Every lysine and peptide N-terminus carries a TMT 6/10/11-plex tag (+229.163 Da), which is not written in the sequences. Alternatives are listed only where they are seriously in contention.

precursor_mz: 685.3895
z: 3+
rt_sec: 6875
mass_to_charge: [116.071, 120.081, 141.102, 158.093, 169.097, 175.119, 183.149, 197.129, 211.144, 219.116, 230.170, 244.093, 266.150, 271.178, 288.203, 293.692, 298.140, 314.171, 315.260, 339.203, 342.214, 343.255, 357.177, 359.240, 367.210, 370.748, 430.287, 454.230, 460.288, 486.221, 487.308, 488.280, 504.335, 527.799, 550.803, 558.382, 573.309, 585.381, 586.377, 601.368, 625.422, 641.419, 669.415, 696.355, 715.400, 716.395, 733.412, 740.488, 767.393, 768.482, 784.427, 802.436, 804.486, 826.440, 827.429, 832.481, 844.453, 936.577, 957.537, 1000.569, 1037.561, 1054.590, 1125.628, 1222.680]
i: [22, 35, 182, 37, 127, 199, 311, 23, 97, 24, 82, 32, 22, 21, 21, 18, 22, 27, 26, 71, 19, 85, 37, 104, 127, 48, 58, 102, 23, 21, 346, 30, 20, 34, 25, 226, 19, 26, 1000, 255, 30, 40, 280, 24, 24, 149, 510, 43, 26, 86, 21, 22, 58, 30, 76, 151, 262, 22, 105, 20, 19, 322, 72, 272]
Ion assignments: {"y1": 175.12, "y2": 288.20, "y3": 359.24, "y4": 488.28, "y5": 601.37, "y6": 716.40, "y7": 844.45, "y8": 957.54, "y9": 1054.59, "y9 2+": 527.80, "y10": 1125.63, "y11": 1222.68, "y14 2+": 784.43, "b1": 343.26, "b2": 430.29, "b3": 487.31, "b4": 586.38, "b5": 733.41, "b6": 832.48, "b8": 1000.57, "y1-NH3": 158.09, "y2-NH3": 271.18, "y3-NH3": 342.21, "y7-H2O": 826.44, "y7-NH3": 827.43, "y9-NH3": 1037.56, "b5-CH4SO": 669.42, "b5-H2O": 715.40, "b6-CH4SO": 768.48, "b8-CH4SO": 936.58, "a1": 315.26, "a4": 558.38, "a6": 804.49, "internal PA-CO": 141.10, "internal PA": 169.10, "internal PI-CO": 183.15, "internal VP": 197.13, "internal PI": 211.14, "internal QD": 244.09, "internal PAP": 266.15, "internal LEA": 314.17, "internal PIQ": 339.20, "internal IQD": 357.18, "internal PIQD": 454.23, "internal QDLE": 486.22, "internal PIQDLE": 696.36, "whole tag": 230.17}
Peptide: LSGVM[+15.9949]VPAPIQDLEALR
Reliability: confident, 99%
Competing matches: nothing close
PTMs: oxidation on M5
Chemical formula: C88[13C]4H157N22[15N]O27S
Bonds covered: 16 of 16
Source protein: Ataxin-10 (ATXN10, Q9UBB4)
Position in protein: 11-27
Protein's organism: Homo sapiens
Residues whose order the peaks leave open: none

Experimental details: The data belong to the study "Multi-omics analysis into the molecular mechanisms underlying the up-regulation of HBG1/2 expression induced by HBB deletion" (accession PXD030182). Sample origin: Homo sapiens. Sample details: strain: HUDEP2; material: cells; mixed conditions: wild type and HBB knockout. Peptides were generated by digestion with trypsin. For these measurements the instrument was LTQ Orbitrap and fragmentation was done by HCD.